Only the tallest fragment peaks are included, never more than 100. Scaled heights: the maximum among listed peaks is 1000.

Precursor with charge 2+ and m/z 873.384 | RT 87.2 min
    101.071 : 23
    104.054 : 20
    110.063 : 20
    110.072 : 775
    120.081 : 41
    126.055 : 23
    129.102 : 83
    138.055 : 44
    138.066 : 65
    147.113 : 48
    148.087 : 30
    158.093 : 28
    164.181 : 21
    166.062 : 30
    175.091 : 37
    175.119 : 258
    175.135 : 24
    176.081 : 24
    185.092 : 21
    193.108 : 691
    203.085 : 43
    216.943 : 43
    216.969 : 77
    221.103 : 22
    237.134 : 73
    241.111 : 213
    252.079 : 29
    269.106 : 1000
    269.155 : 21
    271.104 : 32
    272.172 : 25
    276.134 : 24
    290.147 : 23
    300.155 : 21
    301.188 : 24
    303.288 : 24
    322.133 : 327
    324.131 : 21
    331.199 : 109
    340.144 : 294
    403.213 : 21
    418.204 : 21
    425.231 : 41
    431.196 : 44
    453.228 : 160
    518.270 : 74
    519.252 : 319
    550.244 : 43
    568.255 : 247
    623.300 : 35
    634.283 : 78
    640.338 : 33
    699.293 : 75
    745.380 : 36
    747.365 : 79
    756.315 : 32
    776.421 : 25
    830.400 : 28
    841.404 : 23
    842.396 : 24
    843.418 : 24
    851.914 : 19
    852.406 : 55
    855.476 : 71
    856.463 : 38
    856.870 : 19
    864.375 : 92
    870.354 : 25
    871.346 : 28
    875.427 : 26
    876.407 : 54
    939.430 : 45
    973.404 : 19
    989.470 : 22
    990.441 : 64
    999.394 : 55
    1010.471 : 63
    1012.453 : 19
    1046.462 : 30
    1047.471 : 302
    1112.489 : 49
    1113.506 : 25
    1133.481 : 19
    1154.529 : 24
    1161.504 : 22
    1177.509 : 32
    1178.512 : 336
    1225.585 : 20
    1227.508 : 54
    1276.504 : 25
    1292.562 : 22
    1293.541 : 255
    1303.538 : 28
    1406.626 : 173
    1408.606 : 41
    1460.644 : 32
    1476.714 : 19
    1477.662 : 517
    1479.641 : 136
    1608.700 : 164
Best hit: HMALDMGNEIDTQN[+0.9840]R
Conf.: 99%
Mods: deamidation on N14; Calculated monoisotopic mass: 1744.7509 Da; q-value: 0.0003; Protein match: Synaptosomal-associated protein 25 (SNAP25, P60880); Species: Homo sapiens
Explained peaks:
101.071	imm. Q
104.054	imm. M
110.072	imm. H
158.093	y1-NH3
175.091	internal-MA-CO
175.119	y1
203.085	internal-MA
241.111	a2
269.106	b2
290.147	y2
300.155	internal-ALD
322.133	b3-H2O
340.144	b3
418.204	y3
425.231	a4
431.196	internal-MALD
453.228	b4
519.252	y4
550.244	b5-H2O
568.255	b5
634.283	y5
699.293	b6
747.365	y6
756.315	b7
864.375	parent-H2O 2+
870.354	b8
876.407	y7
990.441	y8
999.394	b9
1047.471	y9
1112.489	b10
1178.512	y10
1227.508	b11
1276.504	y11-NH3
1293.541	y11
1406.626	y12
1460.644	y13-NH3
1477.662	y13
1608.700	y14

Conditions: The analysed material came from Homo sapiens. Sample conditions: material: brain tissue; clinical group: idiopathic Parkinson's disease. Proteolysis: trypsin. The measurements used Q Exactive HF as the mass spectrometer and HCD for fragmentation.